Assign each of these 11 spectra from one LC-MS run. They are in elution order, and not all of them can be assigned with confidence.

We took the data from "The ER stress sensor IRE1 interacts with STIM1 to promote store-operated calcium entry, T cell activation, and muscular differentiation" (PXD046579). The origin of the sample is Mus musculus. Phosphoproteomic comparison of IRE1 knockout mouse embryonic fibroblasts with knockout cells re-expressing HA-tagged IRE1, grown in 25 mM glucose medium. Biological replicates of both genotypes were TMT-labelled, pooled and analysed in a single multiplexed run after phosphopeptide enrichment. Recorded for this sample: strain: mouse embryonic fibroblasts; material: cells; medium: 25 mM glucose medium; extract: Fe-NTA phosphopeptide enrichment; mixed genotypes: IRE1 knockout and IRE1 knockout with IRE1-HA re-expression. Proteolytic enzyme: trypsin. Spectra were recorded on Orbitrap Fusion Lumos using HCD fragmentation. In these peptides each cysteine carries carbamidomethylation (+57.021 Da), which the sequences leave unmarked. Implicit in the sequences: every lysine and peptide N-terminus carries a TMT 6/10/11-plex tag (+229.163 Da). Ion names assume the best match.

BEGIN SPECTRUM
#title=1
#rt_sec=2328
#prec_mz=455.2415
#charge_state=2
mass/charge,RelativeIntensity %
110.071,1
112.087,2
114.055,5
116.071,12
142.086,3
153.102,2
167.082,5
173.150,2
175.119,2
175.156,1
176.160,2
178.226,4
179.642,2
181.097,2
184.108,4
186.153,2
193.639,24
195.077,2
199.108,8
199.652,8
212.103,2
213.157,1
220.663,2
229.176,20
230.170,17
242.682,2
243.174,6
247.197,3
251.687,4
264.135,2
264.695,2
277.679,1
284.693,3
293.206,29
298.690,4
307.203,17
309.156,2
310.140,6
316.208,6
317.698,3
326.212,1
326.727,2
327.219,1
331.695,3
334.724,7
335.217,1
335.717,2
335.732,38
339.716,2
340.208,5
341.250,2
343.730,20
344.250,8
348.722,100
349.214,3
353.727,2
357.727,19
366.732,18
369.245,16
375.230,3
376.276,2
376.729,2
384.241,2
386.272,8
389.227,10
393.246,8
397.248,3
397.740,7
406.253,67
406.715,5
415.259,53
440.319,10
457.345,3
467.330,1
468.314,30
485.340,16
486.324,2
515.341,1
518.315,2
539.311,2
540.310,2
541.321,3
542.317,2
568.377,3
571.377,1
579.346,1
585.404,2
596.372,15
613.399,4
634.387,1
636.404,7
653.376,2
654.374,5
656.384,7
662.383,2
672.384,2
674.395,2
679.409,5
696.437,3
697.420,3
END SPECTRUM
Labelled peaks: none
Rank 1: none found

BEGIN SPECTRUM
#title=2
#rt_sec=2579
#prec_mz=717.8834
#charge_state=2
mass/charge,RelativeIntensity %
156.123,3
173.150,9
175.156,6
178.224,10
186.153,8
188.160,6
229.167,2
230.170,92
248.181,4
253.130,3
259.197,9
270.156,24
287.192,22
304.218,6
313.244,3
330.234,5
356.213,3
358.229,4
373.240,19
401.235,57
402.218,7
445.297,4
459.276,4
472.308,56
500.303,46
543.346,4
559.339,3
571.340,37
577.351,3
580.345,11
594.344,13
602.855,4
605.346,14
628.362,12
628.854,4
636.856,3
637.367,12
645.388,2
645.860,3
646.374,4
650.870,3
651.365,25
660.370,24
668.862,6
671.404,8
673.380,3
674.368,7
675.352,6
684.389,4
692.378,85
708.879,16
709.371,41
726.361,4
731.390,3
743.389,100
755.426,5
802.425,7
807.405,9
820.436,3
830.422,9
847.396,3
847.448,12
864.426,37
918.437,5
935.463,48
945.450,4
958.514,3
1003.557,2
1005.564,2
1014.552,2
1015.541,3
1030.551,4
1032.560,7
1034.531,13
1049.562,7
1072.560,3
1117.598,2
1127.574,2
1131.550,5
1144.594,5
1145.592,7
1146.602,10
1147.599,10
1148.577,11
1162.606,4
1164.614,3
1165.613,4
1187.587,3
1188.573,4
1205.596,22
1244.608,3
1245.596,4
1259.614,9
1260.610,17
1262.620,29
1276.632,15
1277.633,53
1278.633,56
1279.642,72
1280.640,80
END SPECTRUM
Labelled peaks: none
Rank 1: no confident match

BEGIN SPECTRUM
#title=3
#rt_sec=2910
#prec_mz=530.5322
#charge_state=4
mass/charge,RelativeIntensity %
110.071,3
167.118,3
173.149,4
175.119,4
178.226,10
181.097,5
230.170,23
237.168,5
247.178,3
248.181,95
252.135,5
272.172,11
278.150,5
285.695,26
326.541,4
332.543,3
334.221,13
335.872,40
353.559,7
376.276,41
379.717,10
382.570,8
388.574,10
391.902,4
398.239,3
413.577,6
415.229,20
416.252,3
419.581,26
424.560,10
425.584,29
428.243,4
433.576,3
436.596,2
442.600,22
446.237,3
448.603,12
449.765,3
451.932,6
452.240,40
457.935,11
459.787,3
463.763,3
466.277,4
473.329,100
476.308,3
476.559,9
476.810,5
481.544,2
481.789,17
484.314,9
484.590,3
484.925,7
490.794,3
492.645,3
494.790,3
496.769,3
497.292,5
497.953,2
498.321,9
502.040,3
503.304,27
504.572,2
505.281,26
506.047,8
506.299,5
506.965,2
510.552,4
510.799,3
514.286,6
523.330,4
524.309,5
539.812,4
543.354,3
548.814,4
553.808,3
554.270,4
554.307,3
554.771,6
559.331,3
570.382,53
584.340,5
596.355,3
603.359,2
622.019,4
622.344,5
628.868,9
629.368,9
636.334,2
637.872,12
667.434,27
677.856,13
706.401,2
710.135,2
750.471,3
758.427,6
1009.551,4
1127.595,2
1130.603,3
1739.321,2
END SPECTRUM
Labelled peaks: none
Rank 1: none found

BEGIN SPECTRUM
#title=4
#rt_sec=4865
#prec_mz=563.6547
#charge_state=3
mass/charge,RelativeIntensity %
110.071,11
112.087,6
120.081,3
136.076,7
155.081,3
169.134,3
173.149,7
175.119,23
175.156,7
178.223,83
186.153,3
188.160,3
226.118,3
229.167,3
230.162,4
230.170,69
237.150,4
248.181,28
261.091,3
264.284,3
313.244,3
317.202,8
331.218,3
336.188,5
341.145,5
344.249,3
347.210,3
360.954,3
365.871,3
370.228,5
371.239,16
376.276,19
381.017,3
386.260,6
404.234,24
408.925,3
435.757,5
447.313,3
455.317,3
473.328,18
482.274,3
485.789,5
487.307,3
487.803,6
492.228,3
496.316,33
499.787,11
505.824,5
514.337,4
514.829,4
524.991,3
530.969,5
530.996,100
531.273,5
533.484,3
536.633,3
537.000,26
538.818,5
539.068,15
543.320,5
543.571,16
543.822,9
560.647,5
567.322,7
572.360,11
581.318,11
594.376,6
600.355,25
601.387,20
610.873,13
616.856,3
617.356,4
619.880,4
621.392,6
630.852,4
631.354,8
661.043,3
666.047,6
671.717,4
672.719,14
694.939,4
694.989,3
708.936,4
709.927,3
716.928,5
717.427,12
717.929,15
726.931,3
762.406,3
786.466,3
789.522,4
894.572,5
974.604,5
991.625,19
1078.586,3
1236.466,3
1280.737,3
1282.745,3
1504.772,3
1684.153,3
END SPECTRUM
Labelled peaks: 112.09 is Imm-R-NH3 | 175.12 is y1 | 230.17 is intact tag | 317.20 is b1 | 371.24 is y3 | 404.23 is b2 | 496.32 is y7-H3PO4²⁺ | 531.00 is parent-H3PO4³⁺ | 572.36 is a4 | 594.38 is y9-H3PO4²⁺ | 600.36 is b4 | 610.87 is b8-H3PO4²⁺ | 708.94 is b10-H3PO4²⁺ | 894.57 is y6-H3PO4 | 991.63 is y7-H3PO4
Rank 1: SSPVPPKS[Phospho]PVR (prob. 80%)

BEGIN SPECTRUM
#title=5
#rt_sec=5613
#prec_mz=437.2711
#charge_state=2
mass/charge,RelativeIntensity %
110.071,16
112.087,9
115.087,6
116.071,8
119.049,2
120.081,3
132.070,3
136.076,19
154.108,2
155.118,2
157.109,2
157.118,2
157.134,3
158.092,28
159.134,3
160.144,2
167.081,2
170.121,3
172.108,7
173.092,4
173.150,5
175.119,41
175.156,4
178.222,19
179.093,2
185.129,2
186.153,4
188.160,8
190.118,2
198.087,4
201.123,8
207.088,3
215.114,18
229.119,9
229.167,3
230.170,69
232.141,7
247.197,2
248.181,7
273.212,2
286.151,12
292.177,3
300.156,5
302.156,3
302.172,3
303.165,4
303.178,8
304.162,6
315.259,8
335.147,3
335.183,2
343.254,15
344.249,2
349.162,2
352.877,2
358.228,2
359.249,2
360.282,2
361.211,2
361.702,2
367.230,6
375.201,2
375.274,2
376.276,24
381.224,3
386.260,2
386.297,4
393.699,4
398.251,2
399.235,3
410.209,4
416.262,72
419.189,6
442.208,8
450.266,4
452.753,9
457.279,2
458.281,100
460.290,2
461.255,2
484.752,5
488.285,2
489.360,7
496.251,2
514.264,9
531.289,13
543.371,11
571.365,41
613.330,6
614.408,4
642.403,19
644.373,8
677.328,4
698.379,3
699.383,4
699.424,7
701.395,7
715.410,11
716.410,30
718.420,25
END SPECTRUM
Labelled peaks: none
Rank 1: no peptide assigned

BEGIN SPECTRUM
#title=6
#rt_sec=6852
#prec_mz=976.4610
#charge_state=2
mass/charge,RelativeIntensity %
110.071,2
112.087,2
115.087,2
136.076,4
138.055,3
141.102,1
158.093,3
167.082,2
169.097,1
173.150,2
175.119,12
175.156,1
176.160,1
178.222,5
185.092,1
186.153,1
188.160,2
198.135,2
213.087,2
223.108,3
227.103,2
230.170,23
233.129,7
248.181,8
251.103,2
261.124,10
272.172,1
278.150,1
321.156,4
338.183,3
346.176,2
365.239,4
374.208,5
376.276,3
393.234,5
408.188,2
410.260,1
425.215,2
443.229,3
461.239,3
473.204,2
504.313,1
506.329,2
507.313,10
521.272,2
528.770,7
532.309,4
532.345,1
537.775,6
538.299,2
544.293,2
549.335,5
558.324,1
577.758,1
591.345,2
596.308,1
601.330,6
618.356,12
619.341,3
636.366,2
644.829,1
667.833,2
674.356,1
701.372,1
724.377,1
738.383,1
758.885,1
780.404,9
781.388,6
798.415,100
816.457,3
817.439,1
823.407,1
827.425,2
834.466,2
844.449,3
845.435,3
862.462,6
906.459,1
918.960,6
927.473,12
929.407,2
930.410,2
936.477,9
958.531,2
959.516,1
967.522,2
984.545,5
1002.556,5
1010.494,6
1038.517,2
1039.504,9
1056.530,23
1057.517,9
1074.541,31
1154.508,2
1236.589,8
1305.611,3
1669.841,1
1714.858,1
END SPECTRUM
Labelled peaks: 112.09 is Imm-R-NH3 | 136.08 is Imm-Y | 158.09 is y1-NH3 | 175.12 is y1 | 185.09 is internal PD-CO | 213.09 is internal PD | 223.11 is internal SY-CO | 227.10 is internal PE | 230.17 is intact tag | 233.13 is internal PY-CO | 251.10 is internal SY | 261.12 is internal PY | 321.16 is y2-NH3 | 338.18 is y2 | 365.24 is a1 | 374.21 is internal PYL | 393.23 is b1 | 408.19 is y3-NH3 | 425.22 is y3 | 461.24 is internal PYLS | 473.20 is internal PDPY | 521.27 is y4-NH3 | 528.77 is b7-H3PO4²⁺ | 532.31 is b2-NH3 | 538.30 is y4 | 549.34 is b2 | 577.76 is b7²⁺ | 618.36 is b3-H3PO4 | 758.89 is b11-H3PO4²⁺ | 780.40 is y6-H2O | 781.39 is y6-NH3 | 798.42 is y6 | 844.45 is b5-H3PO4 | 927.47 is parent-H3PO4²⁺ | 1010.49 is y8 | 1056.53 is b7-H3PO4 | 1154.51 is b7 | 1236.59 is y10 | 1305.61 is y11-H3PO4
Rank 1: YRS[Phospho]PEPDPYLSYR (prob. 99%)
Formula: C83[13C]4H128N20[15N]O28P; Intensity explained: 61%

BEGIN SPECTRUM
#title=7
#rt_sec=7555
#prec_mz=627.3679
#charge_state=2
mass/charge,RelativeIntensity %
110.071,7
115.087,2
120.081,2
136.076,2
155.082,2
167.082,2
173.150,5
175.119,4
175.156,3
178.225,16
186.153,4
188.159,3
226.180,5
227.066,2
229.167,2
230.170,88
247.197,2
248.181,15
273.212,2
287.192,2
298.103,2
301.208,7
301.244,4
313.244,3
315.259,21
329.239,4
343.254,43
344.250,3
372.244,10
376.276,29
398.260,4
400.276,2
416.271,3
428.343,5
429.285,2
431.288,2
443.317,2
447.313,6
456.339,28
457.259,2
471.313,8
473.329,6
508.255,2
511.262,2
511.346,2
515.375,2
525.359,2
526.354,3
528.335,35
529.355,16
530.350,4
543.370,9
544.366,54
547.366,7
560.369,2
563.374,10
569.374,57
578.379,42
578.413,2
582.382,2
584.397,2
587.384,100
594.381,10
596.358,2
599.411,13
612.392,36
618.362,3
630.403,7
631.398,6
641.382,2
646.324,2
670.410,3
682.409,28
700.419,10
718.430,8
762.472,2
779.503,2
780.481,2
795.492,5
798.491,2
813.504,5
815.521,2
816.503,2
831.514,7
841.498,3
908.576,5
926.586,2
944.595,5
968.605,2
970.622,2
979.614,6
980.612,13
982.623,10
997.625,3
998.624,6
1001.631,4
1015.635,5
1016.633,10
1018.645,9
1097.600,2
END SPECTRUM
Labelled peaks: 230.17 is intact tag | 315.26 is a1 | 343.25 is b1 | 376.28 is y1 | 428.34 is a2 | 447.31 is y2 | 456.34 is b2 | 515.38 is a3 | 525.36 is b3-H2O | 526.35 is y3-H2O | 543.37 is b3 | 544.37 is y3 | 578.38 is parent-H3PO4²⁺ | 612.39 is b4-H3PO4 | 618.36 is parent-H2O²⁺ | 700.42 is y5-H3PO4 | 780.48 is b6-H3PO4 | 813.50 is y6-H3PO4
Rank 1: LLSS[Phospho]PAK (prob. 80%) / LLS[Phospho]SPAK (prob. 15%)
The fragments leave the site open.

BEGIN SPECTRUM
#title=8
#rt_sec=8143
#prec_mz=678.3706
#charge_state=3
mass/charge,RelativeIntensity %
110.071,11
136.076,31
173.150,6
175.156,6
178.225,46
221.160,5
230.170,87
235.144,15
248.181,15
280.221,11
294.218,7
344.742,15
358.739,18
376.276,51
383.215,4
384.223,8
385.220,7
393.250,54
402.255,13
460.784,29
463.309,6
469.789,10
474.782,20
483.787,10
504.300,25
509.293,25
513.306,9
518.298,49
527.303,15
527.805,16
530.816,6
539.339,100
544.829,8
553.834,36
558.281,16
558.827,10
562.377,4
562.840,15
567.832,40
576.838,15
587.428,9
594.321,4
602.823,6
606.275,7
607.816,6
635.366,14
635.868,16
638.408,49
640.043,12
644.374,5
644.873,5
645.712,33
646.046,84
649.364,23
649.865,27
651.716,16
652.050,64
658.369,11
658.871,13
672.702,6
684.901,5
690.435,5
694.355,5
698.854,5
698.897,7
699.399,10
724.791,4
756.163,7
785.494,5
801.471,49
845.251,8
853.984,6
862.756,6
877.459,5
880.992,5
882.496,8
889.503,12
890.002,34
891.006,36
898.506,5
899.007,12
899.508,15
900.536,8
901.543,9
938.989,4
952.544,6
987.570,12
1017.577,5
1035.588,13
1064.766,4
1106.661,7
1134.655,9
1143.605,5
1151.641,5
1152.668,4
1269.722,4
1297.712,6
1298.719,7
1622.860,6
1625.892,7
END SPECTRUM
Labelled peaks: 136.08 is Imm-Y | 230.17 is intact tag | 294.22 is b1²⁺ | 358.74 is b2²⁺ | 376.28 is y1 | 393.25 is b3-H3PO4²⁺ | 474.78 is b4-H3PO4²⁺ | 518.30 is b5-H3PO4²⁺ | 539.34 is y2 | 558.28 is b5-H2O²⁺ | 567.83 is b6-H3PO4²⁺ | 587.43 is b1 | 607.82 is b6-H2O²⁺ | 638.41 is y3 | 645.71 is parent-H3PO4³⁺ | 649.36 is b7-H3PO4²⁺ | 649.87 is b7-H3PO4²⁺ isotope | 672.70 is parent-NH3³⁺ | 698.90 is b8-H3PO4²⁺ | 699.40 is b8-H3PO4²⁺ isotope | 785.49 is b3-H3PO4 | 801.47 is y4 | 900.54 is y5 | 901.54 is y5 isotope | 987.57 is y6 | 1035.59 is b5-H3PO4 | 1134.66 is b6-H3PO4 | 1297.71 is b7-H3PO4 | 1298.72 is b7-H3PO4 isotope
Rank 1: KES[Phospho]YSVYVYK (prob. 98%)
Formula: C84[13C]12H149N15[15N]3O27P; Intensity explained: 46%

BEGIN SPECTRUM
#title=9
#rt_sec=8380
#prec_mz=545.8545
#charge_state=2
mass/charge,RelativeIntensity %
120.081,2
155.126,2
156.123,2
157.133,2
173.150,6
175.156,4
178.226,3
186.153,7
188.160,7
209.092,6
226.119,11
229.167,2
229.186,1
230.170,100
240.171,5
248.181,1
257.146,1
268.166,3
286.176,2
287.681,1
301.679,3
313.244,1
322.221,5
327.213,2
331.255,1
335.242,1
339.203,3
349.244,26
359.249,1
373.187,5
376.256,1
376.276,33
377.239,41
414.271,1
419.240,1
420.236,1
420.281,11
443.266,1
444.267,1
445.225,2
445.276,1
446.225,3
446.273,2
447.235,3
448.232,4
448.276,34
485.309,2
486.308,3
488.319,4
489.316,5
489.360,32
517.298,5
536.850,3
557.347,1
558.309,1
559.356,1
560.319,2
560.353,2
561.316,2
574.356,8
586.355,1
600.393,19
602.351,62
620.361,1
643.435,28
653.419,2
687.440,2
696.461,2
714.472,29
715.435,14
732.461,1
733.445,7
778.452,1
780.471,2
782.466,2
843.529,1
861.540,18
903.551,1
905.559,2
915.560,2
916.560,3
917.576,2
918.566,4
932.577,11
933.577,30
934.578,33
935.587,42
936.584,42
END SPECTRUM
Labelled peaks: none
Rank 1: no confident match

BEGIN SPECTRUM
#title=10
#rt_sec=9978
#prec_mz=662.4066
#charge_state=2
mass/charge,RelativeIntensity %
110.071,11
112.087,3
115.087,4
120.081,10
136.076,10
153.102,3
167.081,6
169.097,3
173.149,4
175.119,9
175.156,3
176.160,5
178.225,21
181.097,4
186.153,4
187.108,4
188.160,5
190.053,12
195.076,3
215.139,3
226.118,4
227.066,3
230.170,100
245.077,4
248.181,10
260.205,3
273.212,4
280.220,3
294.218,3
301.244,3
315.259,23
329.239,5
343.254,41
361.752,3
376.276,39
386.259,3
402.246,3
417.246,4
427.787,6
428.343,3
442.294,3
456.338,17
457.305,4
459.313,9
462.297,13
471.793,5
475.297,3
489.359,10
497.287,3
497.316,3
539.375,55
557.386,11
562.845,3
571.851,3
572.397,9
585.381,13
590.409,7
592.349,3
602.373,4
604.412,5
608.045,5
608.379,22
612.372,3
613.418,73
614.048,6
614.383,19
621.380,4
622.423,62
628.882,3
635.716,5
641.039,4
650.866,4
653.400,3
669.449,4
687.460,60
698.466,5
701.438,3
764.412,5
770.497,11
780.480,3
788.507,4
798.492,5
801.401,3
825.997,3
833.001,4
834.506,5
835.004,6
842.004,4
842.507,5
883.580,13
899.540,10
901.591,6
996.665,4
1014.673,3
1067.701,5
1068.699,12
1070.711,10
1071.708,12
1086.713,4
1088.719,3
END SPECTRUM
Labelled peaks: 230.17 is intact tag | 315.26 is a1 | 343.25 is b1 | 376.28 is y1 | 428.34 is a2 | 442.29 is y6-H3PO4²⁺ | 456.34 is b2 | 489.36 is y2 | 539.38 is b3-H3PO4 | 572.40 is y3-H2O | 590.41 is y3 | 613.42 is parent-H3PO4²⁺ | 653.40 is parent-H2O²⁺ | 669.45 is y4-H2O | 687.46 is y4 | 770.50 is y5-H3PO4 | 883.58 is y6-H3PO4
Rank 1: ILT[Phospho]PTLK (prob. 45%) / LLT[Phospho]PTLK (prob. 45%)
The sequence fits with Ile and with Leu.

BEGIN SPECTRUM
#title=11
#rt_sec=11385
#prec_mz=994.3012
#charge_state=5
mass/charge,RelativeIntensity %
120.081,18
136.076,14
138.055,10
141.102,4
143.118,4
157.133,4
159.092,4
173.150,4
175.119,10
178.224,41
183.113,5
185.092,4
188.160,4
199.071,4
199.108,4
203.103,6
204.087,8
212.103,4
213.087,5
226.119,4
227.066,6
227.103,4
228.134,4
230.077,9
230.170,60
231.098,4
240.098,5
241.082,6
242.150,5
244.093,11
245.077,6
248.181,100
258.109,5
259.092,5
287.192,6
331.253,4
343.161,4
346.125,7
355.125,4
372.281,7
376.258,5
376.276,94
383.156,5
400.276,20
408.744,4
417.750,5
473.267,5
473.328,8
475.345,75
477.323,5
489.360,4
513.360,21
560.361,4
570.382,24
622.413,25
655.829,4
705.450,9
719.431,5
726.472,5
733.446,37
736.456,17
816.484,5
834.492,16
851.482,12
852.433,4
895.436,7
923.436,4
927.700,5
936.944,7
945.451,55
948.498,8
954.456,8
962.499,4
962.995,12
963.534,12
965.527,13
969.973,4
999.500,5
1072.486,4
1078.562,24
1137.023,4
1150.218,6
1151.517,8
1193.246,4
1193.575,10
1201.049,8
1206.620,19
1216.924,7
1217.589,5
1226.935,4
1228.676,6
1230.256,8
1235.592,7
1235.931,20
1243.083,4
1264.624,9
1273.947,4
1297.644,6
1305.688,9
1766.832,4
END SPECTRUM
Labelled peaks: none
Rank 1: not identified